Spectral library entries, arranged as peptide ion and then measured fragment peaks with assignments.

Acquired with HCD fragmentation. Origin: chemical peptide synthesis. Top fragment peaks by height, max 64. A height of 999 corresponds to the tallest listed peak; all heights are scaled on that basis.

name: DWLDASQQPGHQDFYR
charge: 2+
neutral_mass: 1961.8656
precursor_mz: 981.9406
mz: [143.045, 159.092, 175.119, 216.099, 257.124, 274.119, 284.103, 302.114, 316.126, 320.122, 338.183, 387.180, 415.198, 485.250, 486.248, 488.179, 502.204, 510.240, 530.223, 535.226, 565.262, 565.754, 573.266, 600.281, 601.262, 618.212, 629.790, 635.247, 646.282, 663.315, 670.288, 681.812, 688.292, 708.327, 708.819, 717.330, 728.335, 748.332, 774.844, 798.343, 831.382, 832.362, 849.392, 865.393, 922.413, 944.418, 964.414, 965.395, 972.944, 973.432, 1001.463, 1002.440, 1019.469, 1129.525, 1130.508, 1147.528, 1258.563, 1275.589, 1345.602, 1362.618, 1433.654, 1531.662, 1548.683, 1661.771]
h: [24, 44, 65, 23, 25, 215, 64, 409, 26, 32, 36, 33, 110, 171, 30, 25, 37, 50, 125, 27, 40, 44, 32, 82, 111, 25, 28, 28, 31, 33, 24, 43, 46, 24, 26, 67, 109, 32, 49, 27, 71, 24, 24, 72, 91, 31, 35, 41, 33, 46, 26, 52, 999, 37, 92, 128, 57, 72, 27, 166, 91, 34, 135, 34]
label: [null, "imm W", "y1", "int SQ", "int QQ", "a2", "b2-H2O", "b2", null, null, "y2", null, "b3", "y3", null, null, null, "y8(2+)", "b4", "int PGHQD", "y9-H2O(2+)", "y9-NH3(2+)", "a5", "y4", "b5", null, "y10-NH3(2+)", null, null, null, "b6-H2O", "y11(2+)", "b6", "y12-H2O(2+)", "y12-NH3(2+)", "y12(2+)", "y5", null, "y13(2+)", "b7-H2O", "y14(2+)", null, null, "y6", "y7", "b8", null, null, "parent-H2O(2+)", "parent-NH3(2+)", "y8-H2O", "y8-NH3", "y8", "y9-H2O", "y9-NH3", "y9", "y10-NH3", "y10", "b12-H2O", "y11", "y12", "y13-NH3", "y13", "y14"]
How sure: 0.99